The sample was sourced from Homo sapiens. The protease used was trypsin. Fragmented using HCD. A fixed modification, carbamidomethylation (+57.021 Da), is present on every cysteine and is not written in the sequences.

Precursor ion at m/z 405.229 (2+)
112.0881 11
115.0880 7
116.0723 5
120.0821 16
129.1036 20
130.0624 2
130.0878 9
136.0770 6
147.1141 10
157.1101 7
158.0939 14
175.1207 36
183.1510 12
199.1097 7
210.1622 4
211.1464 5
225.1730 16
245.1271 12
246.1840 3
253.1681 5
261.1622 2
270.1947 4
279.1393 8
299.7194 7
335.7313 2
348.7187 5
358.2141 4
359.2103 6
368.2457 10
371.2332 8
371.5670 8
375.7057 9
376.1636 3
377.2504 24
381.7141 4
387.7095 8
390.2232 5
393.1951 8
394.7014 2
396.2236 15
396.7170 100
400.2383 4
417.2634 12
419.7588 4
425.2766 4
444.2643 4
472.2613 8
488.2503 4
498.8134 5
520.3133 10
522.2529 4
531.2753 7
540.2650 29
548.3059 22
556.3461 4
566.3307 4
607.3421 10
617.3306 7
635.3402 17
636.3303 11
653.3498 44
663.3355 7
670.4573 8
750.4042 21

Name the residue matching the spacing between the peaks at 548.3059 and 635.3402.
The spacing comes out at 87.0343. That corresponds to serine (S), residue mass 87.0320.

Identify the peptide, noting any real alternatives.
RLFMSR
How sure: 0.98

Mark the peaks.
imm(R-NH3) at 112.0881, imm(F) at 120.0821, y1-H2O at 157.1101, y1-NH3 at 158.0939, y1 at 175.1207, y2-NH3 at 245.1271, b2-NH3 at 253.1681, int. LF at 261.1622, b2 at 270.1947, y3 at 393.1951, p-H2O^2+ at 396.2236, p-NH3^2+ at 396.7170, b3-NH3 at 400.2383, b3 at 417.2634, a4 at 520.3133, y4-H2O at 522.2529, b4-NH3 at 531.2753, y4 at 540.2650, b4 at 548.3059, a5 at 607.3421, b5-H2O at 617.3306, b5 at 635.3402, y5 at 653.3498

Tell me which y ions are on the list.
y1, y3, y4 and y5.